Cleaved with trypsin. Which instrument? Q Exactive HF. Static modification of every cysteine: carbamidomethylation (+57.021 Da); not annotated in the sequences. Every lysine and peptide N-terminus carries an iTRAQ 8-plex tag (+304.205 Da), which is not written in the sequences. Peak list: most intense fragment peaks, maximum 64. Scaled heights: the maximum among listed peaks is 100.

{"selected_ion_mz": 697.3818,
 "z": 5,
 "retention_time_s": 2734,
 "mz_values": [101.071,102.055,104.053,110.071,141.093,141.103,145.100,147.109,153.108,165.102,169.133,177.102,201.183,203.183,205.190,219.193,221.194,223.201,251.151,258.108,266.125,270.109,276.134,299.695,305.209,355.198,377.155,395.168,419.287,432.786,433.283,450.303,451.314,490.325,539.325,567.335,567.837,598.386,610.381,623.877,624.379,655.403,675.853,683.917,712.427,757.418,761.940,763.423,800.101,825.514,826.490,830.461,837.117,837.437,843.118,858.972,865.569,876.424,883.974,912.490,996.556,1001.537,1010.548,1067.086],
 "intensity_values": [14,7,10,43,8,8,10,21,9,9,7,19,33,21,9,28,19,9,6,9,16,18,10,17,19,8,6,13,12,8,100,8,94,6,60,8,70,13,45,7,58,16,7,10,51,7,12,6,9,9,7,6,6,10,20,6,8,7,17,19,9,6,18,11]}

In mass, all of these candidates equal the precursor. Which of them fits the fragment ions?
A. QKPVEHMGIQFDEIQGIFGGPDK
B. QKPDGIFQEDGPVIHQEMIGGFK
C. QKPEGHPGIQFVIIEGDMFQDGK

Answer: B, QKPDGIFQEDGPVIHQEMIGGFK. Series b and y, matched ions: 3 for A, 22 for B and 3 for C.

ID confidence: 0.99
Peak identities:
451.314  y1
598.386  y2
299.695  y2^2
655.403  y3
712.427  y4
825.514  y5
675.853  y9^2
830.461  y12^2
858.972  y13^2
865.569  b2
433.283  b2^2
539.325  b4^2
567.837  b5^2
624.379  b6^2
761.940  b8^2
883.974  b10^2
912.490  b11^2
1010.548  b13^2
1067.086  b14^2
757.418  b15^3
800.101  b16^3
843.118  b17^3
1001.537  b13-18^2
251.151  IH internal
258.108  QE internal
266.125  HQ internal
270.109  PDG internal
276.134  FQ internal
377.155  HQE-18 internal
395.168  HQE internal
101.071  immonium Q
102.055  immonium E
104.053  immonium M
110.071  immonium H
305.209  whole tag